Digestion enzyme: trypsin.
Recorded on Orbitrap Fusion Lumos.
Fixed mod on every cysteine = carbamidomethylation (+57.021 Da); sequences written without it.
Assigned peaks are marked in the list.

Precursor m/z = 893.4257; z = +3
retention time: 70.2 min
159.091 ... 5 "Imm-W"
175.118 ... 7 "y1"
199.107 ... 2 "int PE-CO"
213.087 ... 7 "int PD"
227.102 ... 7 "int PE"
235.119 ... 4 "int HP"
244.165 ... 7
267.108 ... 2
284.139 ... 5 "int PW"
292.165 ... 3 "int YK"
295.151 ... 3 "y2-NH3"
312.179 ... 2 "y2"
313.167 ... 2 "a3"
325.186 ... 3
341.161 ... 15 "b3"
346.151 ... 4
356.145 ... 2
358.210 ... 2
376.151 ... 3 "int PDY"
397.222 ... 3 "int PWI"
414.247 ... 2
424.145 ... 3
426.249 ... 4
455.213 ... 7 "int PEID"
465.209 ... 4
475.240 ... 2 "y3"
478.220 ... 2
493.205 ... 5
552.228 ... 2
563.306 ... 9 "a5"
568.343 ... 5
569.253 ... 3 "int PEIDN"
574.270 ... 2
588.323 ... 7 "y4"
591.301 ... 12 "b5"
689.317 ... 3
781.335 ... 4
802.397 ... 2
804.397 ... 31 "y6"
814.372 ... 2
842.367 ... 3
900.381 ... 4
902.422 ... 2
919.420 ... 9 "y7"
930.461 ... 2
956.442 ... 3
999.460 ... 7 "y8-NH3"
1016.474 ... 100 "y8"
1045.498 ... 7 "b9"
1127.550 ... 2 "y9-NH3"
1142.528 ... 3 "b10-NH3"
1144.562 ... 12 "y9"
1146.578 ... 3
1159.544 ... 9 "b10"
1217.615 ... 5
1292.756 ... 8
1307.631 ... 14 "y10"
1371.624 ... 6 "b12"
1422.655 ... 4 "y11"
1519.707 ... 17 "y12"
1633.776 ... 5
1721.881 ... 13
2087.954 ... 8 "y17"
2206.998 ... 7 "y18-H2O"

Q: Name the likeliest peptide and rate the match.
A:
1. GPWIHPEIDNPDYKPDSELYHR | 0.99

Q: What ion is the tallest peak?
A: For m/z 1016.474, the assignment is y8: the last 8 residues (PDSELYHR), charge 1+.

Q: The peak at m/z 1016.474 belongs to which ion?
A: m/z 1016.474: y8, the last 8 residues (PDSELYHR), charge 1+.